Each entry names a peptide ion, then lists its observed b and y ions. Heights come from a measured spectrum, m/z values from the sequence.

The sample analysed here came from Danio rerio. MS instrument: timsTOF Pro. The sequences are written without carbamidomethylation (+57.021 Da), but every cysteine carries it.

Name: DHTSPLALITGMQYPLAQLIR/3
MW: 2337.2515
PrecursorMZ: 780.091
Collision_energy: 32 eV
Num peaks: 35
354.1408 232 b3
401.2871 558 y3
405.7634 217 y7^2
418.2191 999 b8^2
474.7611 441 b9^2
487.2951 341 y8^2
525.2849 604 b10^2
529.3456 333 y4
551.3244 465 y9^2
553.7957 380 b11^2
600.3828 85 y5
616.8446 395 y10^2
619.3159 457 b12^2
645.3553 395 y11^2
651.3097 356 b6
683.3452 217 b13^2
695.8792 201 y12^2
713.4669 170 y6
722.3468 310 b7
764.8768 325 b14^2
808.9633 287 y14^2
810.5196 627 y7
835.4308 248 b8
869.9453 256 b16^2
948.5149 519 b9
969.4931 77 b18^2
973.5829 178 y8
1026.0352 372 b19^2
1049.5626 248 b10
1082.5771 186 b20^2
1101.6415 70 y9
1106.5841 163 b11
1237.6245 410 b12
1289.7035 178 y11
1390.7511 93 y12

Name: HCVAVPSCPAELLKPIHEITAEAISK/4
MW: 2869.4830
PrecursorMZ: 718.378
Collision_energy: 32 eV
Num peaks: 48
149.5521 33 b2^2
234.1448 110 y2
284.1390 245 b5^2
298.0968 161 b2
332.6654 190 b6^2
347.2289 121 y3
376.1814 121 b7^2
397.1653 161 b3
416.7424 380 y8^2
418.2660 132 y4
456.1967 176 b8^2
468.2024 271 b4
504.7231 106 b9^2
540.2417 194 b10^2
547.3086 143 y5
549.7931 245 y10^2
567.2708 999 b5
604.7630 194 b11^2
606.3351 150 y11^2
618.3457 179 y6
654.8615 183 y12^2
661.3050 95 b12^2
664.3235 157 b6
717.8470 139 b13^2
718.9090 172 y13^2
719.3934 113 y7
751.3556 150 b7
775.4510 179 y14^2
781.8945 179 b14^2
830.4209 70 b15^2
831.9931 176 y15^2
832.4775 190 y8
886.9630 161 b16^2
896.5144 238 y16^2
911.3862 157 b8
932.0330 143 y17^2
961.5201 99 y9
980.5593 216 y18^2
1020.0137 168 b18^2
1060.5746 77 y19^2
1079.4761 37 b10
1098.5790 40 y10
1104.0907 95 y20^2
1152.6171 132 y21^2
1202.1512 135 y22^2
1208.5187 91 b11
1308.7158 80 y12
1321.6028 70 b12

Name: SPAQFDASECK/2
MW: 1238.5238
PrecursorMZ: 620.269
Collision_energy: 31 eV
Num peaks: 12
384.1878 703 b4
436.1860 666 y3
523.2181 444 y4
531.2562 684 b5
594.2552 888 y5
709.2821 999 y6
717.3203 481 b7
856.3505 703 y7
933.3948 389 b9
984.4091 906 y8
1055.4463 166 y9
1093.4255 555 b10

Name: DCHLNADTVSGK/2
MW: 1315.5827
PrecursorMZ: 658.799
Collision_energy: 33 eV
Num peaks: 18
204.1343 362 y2
276.0649 411 b2
291.1663 568 y3
390.2347 735 y4
413.1238 999 b3
491.2824 774 y5
526.2078 313 b4
606.3093 470 y6
640.2508 401 b5
677.3464 196 y7
711.2879 118 b6
791.3893 470 y8
826.3148 362 b7
904.4734 176 y9
927.3625 255 b8
1026.4309 215 b9
1041.5323 176 y10
1170.4844 137 b11

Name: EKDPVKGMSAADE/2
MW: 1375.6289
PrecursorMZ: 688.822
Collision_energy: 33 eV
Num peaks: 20
263.0874 980 y2
334.1245 622 y3
373.1718 905 b3
405.1616 170 y4
470.2245 905 b4
492.1936 584 y5
569.2930 490 b5
623.2341 207 y6
680.2556 659 y7
697.3879 716 b6
754.4094 528 b7
808.3505 509 y8
885.4499 170 b8
907.4189 377 y9
972.4819 245 b9
1004.4717 999 y10
1043.5190 377 b10
1114.5562 377 b11
1119.4987 358 y11
1229.5830 471 b12

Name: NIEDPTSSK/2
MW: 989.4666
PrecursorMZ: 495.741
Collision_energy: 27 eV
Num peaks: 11
228.1343 26 b2
234.1448 175 y2
321.1768 426 y3
357.1768 129 b3
422.2245 80 y4
472.2038 82 b4
519.2773 999 y5
634.3043 330 y6
670.3043 103 b6
763.3469 699 y7
876.4309 68 y8

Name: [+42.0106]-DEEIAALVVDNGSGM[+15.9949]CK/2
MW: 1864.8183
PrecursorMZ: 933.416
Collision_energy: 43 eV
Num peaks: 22
287.0874 154 b2
307.1435 71 y2
416.1300 796 b3
454.1789 108 y3
511.2003 230 y4
529.2141 832 b4
598.2324 109 y5
600.2512 999 b5
655.2538 190 y6
671.2883 860 b6
769.2968 105 y7
784.3723 380 b7
883.4407 95 b8
884.3237 219 y8
982.5092 19 b9
983.3921 212 y9
1082.4604 270 y10
1195.5446 79 y11
1211.5790 18 b11
1266.5817 39 y12
1268.6005 14 b12
1337.6188 23 y13

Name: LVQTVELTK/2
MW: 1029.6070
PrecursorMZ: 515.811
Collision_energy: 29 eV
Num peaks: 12
213.1598 204 b2
248.1605 530 y2
341.2183 622 b3
361.2445 489 y3
442.2660 112 b4
490.2871 999 y4
589.3555 398 y5
690.4033 785 y6
783.4611 184 b7
818.4618 316 y7
884.5088 102 b8
917.5302 112 y8

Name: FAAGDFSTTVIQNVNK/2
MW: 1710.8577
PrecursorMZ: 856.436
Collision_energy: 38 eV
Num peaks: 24
219.1128 367 b2
261.1557 393 y2
290.1499 316 b3
347.1714 387 b4
360.2242 580 y3
462.1983 490 b5
474.2671 780 y4
602.3256 528 y5
609.2667 445 b6
696.2988 322 b7
715.4097 702 y6
797.3464 187 b8
814.4781 999 y7
898.3941 193 b9
915.5258 342 y8
997.4625 161 b10
1016.5735 297 y9
1103.6055 335 y10
1110.5466 180 b11
1238.6052 135 b12
1250.6740 168 y11
1352.6481 251 b13
1365.7009 297 y12
1422.7223 64 y13

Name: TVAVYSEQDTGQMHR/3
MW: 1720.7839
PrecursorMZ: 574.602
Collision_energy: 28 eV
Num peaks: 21
201.1234 195 b2
272.1605 239 b3
312.1779 369 y2
365.1767 209 y6^2
371.2289 213 b4
443.2184 534 y3
486.7194 308 y8^2
551.2407 387 y9^2
571.2769 143 y4
594.7567 578 y10^2
628.2984 447 y5
676.2884 999 y11^2
725.8226 439 y12^2
729.3461 413 y6
761.3412 786 y13^2
810.8754 317 y14^2
844.3730 491 y7
972.4316 217 y8
1101.4742 143 y9
1188.5062 48 y10
1351.5696 156 y11

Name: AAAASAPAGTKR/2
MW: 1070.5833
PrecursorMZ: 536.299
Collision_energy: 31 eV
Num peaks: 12
214.1186 658 b3
285.1557 658 b4
372.1878 505 b5
443.2249 611 b6
461.2831 999 y4
532.3202 705 y5
629.3729 952 y6
700.4100 611 y7
787.4421 212 y8
858.4792 106 y9
929.5163 329 y10
1000.5534 235 y11